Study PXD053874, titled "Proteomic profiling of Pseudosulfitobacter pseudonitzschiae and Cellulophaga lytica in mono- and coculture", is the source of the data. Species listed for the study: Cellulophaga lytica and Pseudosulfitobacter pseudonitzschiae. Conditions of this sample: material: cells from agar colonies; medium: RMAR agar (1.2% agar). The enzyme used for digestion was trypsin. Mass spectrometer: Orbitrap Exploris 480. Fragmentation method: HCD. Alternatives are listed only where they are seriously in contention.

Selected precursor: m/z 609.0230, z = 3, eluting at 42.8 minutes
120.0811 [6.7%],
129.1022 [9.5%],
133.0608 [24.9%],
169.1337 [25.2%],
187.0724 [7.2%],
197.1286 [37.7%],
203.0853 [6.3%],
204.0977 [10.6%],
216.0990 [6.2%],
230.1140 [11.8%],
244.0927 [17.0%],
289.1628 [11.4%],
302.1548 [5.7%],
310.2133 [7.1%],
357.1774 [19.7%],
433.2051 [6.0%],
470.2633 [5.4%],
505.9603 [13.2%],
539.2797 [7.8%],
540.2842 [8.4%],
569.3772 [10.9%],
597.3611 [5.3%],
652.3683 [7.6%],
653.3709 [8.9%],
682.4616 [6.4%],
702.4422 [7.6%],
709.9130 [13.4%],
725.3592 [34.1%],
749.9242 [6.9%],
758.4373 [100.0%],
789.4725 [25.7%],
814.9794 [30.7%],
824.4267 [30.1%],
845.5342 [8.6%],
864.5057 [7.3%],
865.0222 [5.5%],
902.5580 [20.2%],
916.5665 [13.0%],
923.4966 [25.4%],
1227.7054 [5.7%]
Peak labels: 702.4422 y(6), 789.4725 y(7), 902.5580 y(8), 725.3592 b(6), 824.4267 b(7), 923.4966 b(8), 129.1022 y(1)-H2O
Proposed sequence: NRPIEDVVISTIEIVK
Confidence in the match: very likely, 90%
PTMs: none | Chemical formula: C81H141N21O26 | Precursor error: +6.3 ppm | Cleavages seen: 5 of 15 | Protein: peptidylprolyl isomerase (Celly_0268, F0RH65) | Measured neutral mass: 1824.047 Da
Likely interfering peptide: MAVAYLALLPR (2+, m/z 609.36): 203.0853 b(2), 302.1548 b(3), 569.3772 y(5), 682.4616 y(6), 916.5665 y(8)